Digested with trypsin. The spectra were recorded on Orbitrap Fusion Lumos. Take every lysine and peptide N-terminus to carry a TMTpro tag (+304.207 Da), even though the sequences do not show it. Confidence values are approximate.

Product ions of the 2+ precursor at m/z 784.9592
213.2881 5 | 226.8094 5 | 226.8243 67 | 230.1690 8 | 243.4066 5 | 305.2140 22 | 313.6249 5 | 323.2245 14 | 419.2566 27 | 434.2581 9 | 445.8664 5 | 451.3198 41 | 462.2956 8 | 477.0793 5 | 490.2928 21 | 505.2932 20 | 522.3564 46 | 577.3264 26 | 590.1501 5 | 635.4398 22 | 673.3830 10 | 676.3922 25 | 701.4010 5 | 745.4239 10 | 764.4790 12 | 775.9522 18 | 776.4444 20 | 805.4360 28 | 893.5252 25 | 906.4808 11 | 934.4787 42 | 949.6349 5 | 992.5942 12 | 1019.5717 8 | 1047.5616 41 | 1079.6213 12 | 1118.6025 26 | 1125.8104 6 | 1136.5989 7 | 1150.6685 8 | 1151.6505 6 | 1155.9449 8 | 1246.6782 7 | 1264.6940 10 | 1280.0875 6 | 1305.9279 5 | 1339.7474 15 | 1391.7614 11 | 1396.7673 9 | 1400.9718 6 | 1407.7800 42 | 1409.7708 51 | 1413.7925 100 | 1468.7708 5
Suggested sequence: NASVEEIAK
Probability correct: 99%
PTMs: only the fixed ones; Formula: C56[13C]14H119N13[15N]4O22; Intensity explained: 51%; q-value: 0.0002
Peak assignments: 305.2140 (whole tag), 419.2566 (b_1), 451.3198 (y_1), 462.2956 (a_2), 490.2928 (b_2), 522.3564 (y_2), 577.3264 (b_3), 635.4398 (y_3), 676.3922 (b_4), 764.4790 (y_4), 775.9522 (prec-H2O 2+), 776.4444 (prec-NH3 2+), 805.4360 (b_5), 893.5252 (y_5), 906.4808 (a_6), 934.4787 (b_6), 992.5942 (y_6), 1019.5717 (a_7), 1047.5616 (b_7), 1079.6213 (y_7), 1118.6025 (b_8), 1150.6685 (y_8)